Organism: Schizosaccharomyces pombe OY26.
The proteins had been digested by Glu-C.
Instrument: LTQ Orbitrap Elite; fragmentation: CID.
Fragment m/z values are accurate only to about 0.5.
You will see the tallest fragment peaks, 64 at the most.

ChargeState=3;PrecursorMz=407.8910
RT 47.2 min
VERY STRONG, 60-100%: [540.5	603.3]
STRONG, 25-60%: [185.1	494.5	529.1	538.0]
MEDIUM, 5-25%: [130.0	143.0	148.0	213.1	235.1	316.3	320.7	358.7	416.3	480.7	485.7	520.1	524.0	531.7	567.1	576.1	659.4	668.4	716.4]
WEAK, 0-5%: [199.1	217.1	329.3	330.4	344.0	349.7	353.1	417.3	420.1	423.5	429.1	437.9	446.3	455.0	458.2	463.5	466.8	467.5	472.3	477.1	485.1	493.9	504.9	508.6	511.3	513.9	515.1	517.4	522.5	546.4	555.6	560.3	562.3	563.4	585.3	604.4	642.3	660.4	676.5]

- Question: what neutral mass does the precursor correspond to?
  It is 1220.651 Da, since (m/z − 1.00728) × 3 gives that value.

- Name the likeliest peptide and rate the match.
  AAFRNVKSISE
Probability correct: 99%
Also possible: none found

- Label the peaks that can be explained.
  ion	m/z
b2+	143.0
y1+	148.0
y2-H2O+	217.1
y2+	235.1
b8++	437.9
y8++	466.8
b9++	494.5
b10-H2O++	529.1
b10++	538.0
y9++	540.5
b5+	560.3
y5+	563.4
y10++	576.1
b6+	659.4
b6+ M+1	660.4